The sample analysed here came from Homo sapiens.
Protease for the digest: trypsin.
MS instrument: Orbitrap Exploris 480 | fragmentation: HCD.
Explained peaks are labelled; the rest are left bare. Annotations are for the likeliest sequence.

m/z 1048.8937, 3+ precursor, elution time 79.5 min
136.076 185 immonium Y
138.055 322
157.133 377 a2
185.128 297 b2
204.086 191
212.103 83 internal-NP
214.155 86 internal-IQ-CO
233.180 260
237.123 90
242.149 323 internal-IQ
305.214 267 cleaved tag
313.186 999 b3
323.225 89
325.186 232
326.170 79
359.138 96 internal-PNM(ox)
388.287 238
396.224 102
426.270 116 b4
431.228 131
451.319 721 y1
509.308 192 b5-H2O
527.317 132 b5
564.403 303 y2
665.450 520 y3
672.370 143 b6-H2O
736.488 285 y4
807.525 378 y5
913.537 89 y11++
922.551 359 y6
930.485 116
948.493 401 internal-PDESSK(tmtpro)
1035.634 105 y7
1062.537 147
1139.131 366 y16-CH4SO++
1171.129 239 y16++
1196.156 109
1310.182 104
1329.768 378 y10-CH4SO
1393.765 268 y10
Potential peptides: {"AIQLTYNPDESSK(tmtpro)PNM(ox)IDAATLK(tmtpro)": 0.75, "AIQLTYNPDESSK(tmtpro)P(ox)NMIDAATLK(tmtpro)": 0.25}
These differ only in where the modification sits.
Protein: Fibrinogen gamma chain (FGG, P02679); Location: 89-111; Species: Homo sapiens; Precursor neutral mass: 3143.659 Da